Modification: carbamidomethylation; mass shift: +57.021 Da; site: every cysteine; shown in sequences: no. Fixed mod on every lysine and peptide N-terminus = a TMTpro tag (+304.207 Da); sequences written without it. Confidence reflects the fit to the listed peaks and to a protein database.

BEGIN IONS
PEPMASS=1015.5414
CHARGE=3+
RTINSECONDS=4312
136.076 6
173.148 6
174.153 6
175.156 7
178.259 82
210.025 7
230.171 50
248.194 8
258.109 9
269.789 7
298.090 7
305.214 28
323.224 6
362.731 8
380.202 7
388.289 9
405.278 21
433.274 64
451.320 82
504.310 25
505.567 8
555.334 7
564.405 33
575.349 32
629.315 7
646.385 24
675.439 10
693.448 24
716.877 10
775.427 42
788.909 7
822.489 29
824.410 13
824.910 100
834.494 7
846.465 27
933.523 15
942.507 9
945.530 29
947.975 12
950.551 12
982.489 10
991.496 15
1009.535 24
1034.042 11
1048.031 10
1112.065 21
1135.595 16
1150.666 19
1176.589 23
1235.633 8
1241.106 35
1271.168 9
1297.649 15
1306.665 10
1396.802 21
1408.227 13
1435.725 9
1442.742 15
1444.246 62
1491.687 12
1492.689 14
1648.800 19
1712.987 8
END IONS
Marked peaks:
824.91 b(13)²⁺
451.32 y(1)
433.27 b(1)
775.43 b(5)
1241.11 b(20)²⁺
564.41 y(2)
575.35 b(3)
945.53 b(7)
822.49 y(4)
305.21 cleaved tag
846.47 b(6)
504.31 b(2)
1009.54 prec-H2O³⁺
646.39 b(4)
693.45 y(3)
1176.59 b(19)²⁺
1112.07 b(18)²⁺
405.28 a(1)
1396.80 y(9)
1150.67 y(7)
1648.80 b(13)
1135.60 y(17)²⁺
991.50 b(16)²⁺
1297.65 b(21)²⁺
933.52 y(5)-NH3
947.98 b(15)²⁺
950.55 y(5)
1306.67 y(21)²⁺
982.49 b(16)-H2O²⁺
675.44 y(3)-H2O
716.88 b(11)²⁺
1048.03 b(17)²⁺
942.51 y(13)²⁺
258.11 int QE
1235.63 y(19)²⁺
Interpretation: QAAAEAVSERDTDFVSLQEELK (prob. 99%)
Chemical formula: C119[13C]14H216N30[15N]4O46
Calculated monoisotopic mass: 3043.5959 Da
Mass error: +2.1 ppm
Backbone bonds with an ion: 17 of 21
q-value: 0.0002
Source protein: Sarcolemmal membrane-associated protein (Slmap, Q3URD3)
Organism: Mus musculus
Observed mass: 3043.602 Da
Order not shown by the fragments: S8-E9, R10-D11, T12-D13, F14-V15

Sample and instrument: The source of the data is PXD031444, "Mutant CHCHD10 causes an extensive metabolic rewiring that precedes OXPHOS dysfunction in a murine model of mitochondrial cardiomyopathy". Taxon: Mus musculus. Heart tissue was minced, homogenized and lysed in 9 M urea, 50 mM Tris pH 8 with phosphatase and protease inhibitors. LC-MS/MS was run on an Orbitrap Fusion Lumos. Sample conditions: material: heart. The proteins had been digested by trypsin. The instrument was Orbitrap Fusion Lumos, and the fragmentation method was HCD.